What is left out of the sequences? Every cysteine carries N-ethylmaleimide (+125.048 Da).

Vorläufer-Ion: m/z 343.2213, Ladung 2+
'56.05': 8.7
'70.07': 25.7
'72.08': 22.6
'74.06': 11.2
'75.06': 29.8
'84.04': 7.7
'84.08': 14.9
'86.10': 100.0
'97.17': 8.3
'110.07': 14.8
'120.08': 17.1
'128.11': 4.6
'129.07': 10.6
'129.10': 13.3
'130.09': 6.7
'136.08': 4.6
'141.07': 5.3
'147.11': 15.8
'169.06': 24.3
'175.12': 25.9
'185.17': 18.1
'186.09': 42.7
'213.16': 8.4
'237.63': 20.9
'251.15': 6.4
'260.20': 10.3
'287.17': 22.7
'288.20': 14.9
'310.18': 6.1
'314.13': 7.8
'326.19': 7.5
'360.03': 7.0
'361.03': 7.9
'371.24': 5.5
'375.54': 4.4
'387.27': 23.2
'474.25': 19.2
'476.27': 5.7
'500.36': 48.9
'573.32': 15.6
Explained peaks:
ion	m/z
imm. L/I	86.10
y4	500.36
b3	186.09
y1	175.12
y3	387.27
imm. V	72.08
int LV-CO	185.17
y2	288.20
b2	129.07
int LV	213.16
Candidate sequences:
  GAGLVLR 95%
PTMs: none
Calculated mass: 684.4283 Da
Explained intensity: 47%
Bonds covered: 5 of 6
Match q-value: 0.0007
Order not fixed by the main ion series: G1-A2

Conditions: The sample was taken from Drosophila melanogaster. Sample details: strain: S2R+; material: cells; genotype: control knockdown (lacZ dsRNA). Digestion: trypsin. MS2 spectra: HCD, acquired on Q Exactive Plus.